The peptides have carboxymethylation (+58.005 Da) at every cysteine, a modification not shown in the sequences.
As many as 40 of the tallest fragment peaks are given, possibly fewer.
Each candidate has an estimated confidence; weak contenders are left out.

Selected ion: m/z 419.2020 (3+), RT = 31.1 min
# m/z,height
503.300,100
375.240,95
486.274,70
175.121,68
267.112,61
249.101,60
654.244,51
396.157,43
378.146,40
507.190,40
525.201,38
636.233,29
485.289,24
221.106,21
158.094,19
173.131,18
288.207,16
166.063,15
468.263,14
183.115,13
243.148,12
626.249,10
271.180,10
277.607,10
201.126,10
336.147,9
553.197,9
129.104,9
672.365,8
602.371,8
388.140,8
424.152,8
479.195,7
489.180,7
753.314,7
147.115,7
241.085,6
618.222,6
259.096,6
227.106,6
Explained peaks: 503.300 is y4, 375.240 is y3, 486.274 is y4-NH3, 175.121 is y1, 267.112 is b2, 249.101 is b2-H2O, 654.244 is b5, 396.157 is b3, 378.146 is b3-H2O, 507.190 is b4-H2O, 525.201 is b4, 636.233 is b5-H2O, 485.289 is y4-H2O, 158.094 is y1-NH3, 173.131 is int(SL-CO), 288.207 is y2, 183.115 is int(SL-H2O), 243.148 is y4-H2O++, 626.249 is a5, 271.180 is y2-NH3, 201.126 is int(SL), 602.371 is y5, 388.140 is int(EEE), 753.314 is b6, 241.085 is int(EE-H2O), 259.096 is int(EE)
Interpretation: EHEEEVQSLR
Confidence: 0.99
Chemical formula: C51H82N16O21; Mass error: +0.1 ppm; Matched intensity: 87%; Bond coverage: 8 of 9; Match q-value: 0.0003; Precursor neutral mass: 1254.584 Da

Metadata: Sampled organism(s): Sus scrofa. Conditions of this sample: material: small intestinal submucosa; treatment: decellularized (commercial). The protease used was trypsin. Spectra were acquired on Orbitrap Fusion.